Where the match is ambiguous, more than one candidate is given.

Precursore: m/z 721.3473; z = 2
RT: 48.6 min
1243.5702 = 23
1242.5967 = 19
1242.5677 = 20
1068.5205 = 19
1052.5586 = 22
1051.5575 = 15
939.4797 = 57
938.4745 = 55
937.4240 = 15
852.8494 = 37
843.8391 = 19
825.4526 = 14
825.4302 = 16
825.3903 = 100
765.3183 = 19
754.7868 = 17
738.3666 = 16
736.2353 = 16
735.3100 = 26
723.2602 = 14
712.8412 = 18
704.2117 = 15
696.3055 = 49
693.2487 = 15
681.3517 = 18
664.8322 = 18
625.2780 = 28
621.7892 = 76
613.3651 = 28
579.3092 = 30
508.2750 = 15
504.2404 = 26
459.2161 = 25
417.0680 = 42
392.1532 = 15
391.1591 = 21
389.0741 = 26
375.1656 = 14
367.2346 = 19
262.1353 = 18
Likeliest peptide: FNELISLGEYEK, 0.90
Formula: C66H100N14O22 | Calculated mass: 1440.7137 Da | Precursor error: -23.3 ppm
Peak assignments:
625.2780	y(5)
738.3666	y(6) +L
825.3903	y(7) +S
938.4745	y(8) +I
1051.5575	y(9) +L
391.1591	b(3) +FNE
504.2404	b(4) +L
712.8412	p-NH3²⁺
939.4797	y(8) 13C

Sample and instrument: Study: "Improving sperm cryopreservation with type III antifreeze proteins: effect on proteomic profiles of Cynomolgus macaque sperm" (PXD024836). Enzyme used for proteolysis: trypsin. The spectra were recorded on timsTOF Pro.